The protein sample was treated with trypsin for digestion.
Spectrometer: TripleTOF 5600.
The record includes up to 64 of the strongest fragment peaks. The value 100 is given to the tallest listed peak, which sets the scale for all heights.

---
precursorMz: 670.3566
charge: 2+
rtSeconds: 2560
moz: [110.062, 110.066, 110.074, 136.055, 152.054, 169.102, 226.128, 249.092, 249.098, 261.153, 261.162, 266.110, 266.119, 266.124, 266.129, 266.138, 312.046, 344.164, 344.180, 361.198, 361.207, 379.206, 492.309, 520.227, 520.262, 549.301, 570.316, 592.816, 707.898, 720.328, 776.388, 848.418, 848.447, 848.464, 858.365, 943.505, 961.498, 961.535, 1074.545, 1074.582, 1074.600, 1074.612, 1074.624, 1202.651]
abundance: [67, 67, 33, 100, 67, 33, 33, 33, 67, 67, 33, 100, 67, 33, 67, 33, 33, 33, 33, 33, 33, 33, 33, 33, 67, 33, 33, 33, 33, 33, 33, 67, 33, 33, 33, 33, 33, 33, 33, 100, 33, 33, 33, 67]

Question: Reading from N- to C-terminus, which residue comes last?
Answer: Lysine, K.

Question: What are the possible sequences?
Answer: HQLIGATVGSDNK
Confidence in the match: 99%

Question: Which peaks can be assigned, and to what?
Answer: 110.07 = imm(H) | 249.10 = b2-NH3 | 261.15 = y2 | 266.12 = b2 | 361.20 = b3-H2O | 361.21 = b7 2+ | 379.21 = b3 | 520.23 = y5 | 592.82 = y12-H2O 2+ | 848.42 = y9 | 961.50 = y10 | 1074.58 = y11 | 1202.65 = y12

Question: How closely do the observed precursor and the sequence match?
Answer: Theoretical m/z = 670.3519, thus error = +7.1 ppm.

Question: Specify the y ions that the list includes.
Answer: y2, y5, y9, y10, y11 and y12.

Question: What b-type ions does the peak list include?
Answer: b2, b3 and b7.

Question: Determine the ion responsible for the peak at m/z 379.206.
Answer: For m/z 379.206, the assignment is b3: the first 3 residues (HQL), charge 1+.